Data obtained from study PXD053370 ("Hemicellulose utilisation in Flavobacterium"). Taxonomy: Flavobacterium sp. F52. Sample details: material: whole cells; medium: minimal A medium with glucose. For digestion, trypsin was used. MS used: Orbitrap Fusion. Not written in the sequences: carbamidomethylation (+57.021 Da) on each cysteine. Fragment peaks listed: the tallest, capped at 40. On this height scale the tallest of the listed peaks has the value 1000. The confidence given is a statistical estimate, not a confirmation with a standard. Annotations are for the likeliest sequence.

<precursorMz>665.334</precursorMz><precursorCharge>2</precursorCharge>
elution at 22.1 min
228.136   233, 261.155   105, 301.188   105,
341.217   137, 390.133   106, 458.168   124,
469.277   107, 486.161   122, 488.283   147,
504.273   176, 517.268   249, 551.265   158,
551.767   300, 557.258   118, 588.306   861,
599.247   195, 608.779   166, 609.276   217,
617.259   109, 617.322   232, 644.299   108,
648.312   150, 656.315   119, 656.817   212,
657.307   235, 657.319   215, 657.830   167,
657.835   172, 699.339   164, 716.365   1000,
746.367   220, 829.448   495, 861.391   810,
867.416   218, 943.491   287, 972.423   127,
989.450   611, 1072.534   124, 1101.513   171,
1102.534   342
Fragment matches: 228.14 = b2, 261.16 = y2, 341.22 = b3, 469.28 = b4, 488.28 = y4, 551.77 = y9^2+, 617.32 = y5, 656.82 = precursor-NH3^2+, 657.32 = precursor-NH3^2+ M+1, 746.37 = y6, 861.39 = y7, 972.42 = y8-NH3, 989.45 = y8, 1102.53 = y9
Best hit: LNIQDEELNNK
Probability correct: 99%
Modified residues: none; Elemental formula: C55H92N16O22; Monoisotopic mass: 1328.6572 Da; Bonds covered: 7 of 10; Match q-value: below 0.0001; Precursor neutral mass: 1328.653 Da; Order not shown by the fragments: L1-N2, L8-N9, N10-K11